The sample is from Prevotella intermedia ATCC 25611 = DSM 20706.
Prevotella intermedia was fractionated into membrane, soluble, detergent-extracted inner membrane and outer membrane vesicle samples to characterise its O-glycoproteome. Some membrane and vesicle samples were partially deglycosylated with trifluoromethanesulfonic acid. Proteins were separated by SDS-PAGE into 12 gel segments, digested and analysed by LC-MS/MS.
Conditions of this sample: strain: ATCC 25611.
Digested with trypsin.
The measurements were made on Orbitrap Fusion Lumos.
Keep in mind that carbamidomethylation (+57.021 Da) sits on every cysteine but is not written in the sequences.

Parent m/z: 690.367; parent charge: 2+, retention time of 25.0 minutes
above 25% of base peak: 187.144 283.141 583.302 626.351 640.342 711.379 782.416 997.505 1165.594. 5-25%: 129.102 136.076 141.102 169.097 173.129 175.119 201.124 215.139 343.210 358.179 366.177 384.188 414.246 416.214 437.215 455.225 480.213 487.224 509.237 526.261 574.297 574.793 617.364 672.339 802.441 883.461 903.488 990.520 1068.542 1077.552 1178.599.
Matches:
- TIPANTAAPEAPAR	99%
Formula: C59H98N18O20
Fragment annotation: y6 = 640.342 | y7 = 711.379 | y12 = 1165.594 | y8 = 782.416 | y12²⁺ = 583.302 | y10 = 997.505 | a2 = 187.144 | internal PAN = 283.141 | y9 = 883.461 | internal PA = 169.097 | y11 = 1068.542 | y12-NH3²⁺ = 574.793 | y4 = 414.246 | y12-H2O²⁺ = 574.297 | internal PANTA = 455.225 | y5-NH3 = 526.261 | internal PA-CO = 141.102 | internal PANT = 384.188 | b2 = 215.139 | y1 = 175.119 | y3 = 343.210